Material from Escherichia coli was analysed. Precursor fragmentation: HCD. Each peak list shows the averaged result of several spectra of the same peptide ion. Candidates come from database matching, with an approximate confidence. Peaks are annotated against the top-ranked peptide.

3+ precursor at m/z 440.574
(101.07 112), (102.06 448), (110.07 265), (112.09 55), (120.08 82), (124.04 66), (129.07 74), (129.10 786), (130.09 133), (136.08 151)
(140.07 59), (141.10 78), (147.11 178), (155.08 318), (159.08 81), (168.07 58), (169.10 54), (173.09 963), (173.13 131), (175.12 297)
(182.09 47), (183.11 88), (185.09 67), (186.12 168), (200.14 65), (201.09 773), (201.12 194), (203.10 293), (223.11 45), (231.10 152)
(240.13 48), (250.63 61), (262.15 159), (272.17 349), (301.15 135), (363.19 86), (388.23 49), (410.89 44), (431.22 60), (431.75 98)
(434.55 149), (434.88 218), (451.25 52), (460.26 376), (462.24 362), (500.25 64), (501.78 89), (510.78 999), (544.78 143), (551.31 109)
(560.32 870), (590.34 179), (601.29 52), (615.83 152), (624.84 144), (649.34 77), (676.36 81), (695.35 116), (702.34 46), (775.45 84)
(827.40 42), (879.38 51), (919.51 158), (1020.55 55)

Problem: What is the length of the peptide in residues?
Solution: It contains 12 residues.

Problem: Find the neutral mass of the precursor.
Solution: 1318.700 Da, from (m/z − 1.00728) × 3.

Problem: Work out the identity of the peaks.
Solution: 175.12 -> y1 +R | 462.24 -> y3 +PW[Trp->Kynurenin] | 590.34 -> y4 +K | 775.45 -> y6 +GK | 388.23 -> y6++ | 431.75 -> y7++ +S | 919.51 -> y8 +G | 460.26 -> y8++ | 1020.55 -> y9 +T | 510.78 -> y9++ | 560.32 -> y10++ +V | 624.84 -> y11++ +E | 201.09 -> b2 +AE | 451.25 -> y8-H2O++ | 501.78 -> y9-H2O++ | 551.31 -> y10-H2O++ | 615.83 -> y11-H2O++ | 173.09 -> a2 | 159.08 -> internal TG | 173.13 -> internal VT-CO | 183.11 -> internal VT-H2O | 186.12 -> internal GK | 201.12 -> internal VT | 102.06 -> immonium E | 112.09 -> immonium R-NH3

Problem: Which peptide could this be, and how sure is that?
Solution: AEVTGSGKKPW[Trp->Kynurenin]R, probability 99%